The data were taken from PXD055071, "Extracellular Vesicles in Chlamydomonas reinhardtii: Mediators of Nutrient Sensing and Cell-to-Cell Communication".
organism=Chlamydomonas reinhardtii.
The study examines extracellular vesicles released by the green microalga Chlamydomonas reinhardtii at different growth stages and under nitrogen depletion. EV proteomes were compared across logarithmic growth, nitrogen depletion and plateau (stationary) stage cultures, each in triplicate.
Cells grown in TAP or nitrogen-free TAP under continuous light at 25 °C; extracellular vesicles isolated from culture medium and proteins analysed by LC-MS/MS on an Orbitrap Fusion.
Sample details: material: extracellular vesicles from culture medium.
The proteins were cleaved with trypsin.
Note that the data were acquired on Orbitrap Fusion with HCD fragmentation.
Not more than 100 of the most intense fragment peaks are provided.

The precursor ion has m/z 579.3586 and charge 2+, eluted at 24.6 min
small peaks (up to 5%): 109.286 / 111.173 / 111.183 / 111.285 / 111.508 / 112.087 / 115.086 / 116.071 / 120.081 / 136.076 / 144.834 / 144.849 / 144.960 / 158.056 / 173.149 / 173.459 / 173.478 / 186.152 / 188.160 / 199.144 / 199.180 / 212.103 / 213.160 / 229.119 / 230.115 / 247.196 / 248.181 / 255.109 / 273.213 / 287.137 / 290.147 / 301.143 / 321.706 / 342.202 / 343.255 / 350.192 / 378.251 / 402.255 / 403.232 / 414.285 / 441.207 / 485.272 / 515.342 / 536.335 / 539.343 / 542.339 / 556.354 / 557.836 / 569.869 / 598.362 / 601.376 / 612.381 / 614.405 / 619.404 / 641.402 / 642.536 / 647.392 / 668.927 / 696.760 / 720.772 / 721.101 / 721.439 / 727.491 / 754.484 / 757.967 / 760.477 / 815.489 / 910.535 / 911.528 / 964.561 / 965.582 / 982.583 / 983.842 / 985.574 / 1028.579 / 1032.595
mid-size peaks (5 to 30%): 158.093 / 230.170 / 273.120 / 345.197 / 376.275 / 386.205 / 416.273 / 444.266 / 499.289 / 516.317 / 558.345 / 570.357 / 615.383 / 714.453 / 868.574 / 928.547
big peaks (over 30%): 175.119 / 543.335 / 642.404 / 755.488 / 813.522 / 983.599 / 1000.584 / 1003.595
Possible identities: {"(tmt)-DVVVLIDR": "secure, 99%"}
Intensity explained: 65%
Backbone bonds with an ion: 7 of 7
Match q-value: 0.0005
Species: Chlamydomonas reinhardtii
Neutral mass: 1156.703 Da
Residues whose order the peaks leave open: none
Assigned peaks: y1+ at 175.119, y2+ at 290.147, y3+ at 403.232, y4+ at 516.317, y5+ at 615.383, y6+ at 714.453, y7+ at 813.522, b1+ at 345.197, b2+ at 444.266, b3+ at 543.335, b4+ at 642.404, b5+ at 755.488, b6+ at 868.574, b7+ at 983.599, y1-NH3+ at 158.093, y2-NH3+ at 273.120, y3-NH3+ at 386.205, y4-NH3+ at 499.289, y5-NH3+ at 598.362, b7-H2O+ at 965.582, a2+ at 416.273, a3+ at 515.342, a4+ at 614.405, a5+ at 727.491, precursor-H2O++ at 570.357, VV internal at 199.144, VL internal at 213.160, ID internal at 229.119, LID internal at 342.202, imm. R-NH3 at 112.087, intact tag at 230.170